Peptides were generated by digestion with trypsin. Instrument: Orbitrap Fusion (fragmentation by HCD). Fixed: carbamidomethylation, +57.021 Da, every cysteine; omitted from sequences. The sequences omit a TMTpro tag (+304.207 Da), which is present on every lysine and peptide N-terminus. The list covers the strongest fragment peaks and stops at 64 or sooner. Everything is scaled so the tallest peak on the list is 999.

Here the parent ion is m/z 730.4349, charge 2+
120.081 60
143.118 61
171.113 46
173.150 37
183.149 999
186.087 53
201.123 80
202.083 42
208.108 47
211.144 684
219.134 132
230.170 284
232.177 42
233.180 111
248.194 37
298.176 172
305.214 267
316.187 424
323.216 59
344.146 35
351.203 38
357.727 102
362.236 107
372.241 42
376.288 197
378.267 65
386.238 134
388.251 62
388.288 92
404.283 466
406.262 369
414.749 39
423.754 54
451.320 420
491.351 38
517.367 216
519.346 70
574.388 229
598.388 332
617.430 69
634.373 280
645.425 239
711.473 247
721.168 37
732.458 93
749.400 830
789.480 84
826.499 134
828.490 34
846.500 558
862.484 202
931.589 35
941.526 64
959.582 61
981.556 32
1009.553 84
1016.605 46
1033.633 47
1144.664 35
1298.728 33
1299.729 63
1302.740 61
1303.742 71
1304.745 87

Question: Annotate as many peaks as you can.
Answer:
120.081 immonium F
305.214 tag ion
344.146 internal-IDD
378.267 a1
406.262 b1
451.320 y1
491.351 a2
519.346 b2
598.388 y2
634.373 b3
711.473 y3
749.400 b4
826.499 y4
862.484 b5
941.526 y5
981.556 a6
1009.553 b6

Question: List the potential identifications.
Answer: TIDDIFK
Estimated probability: 99%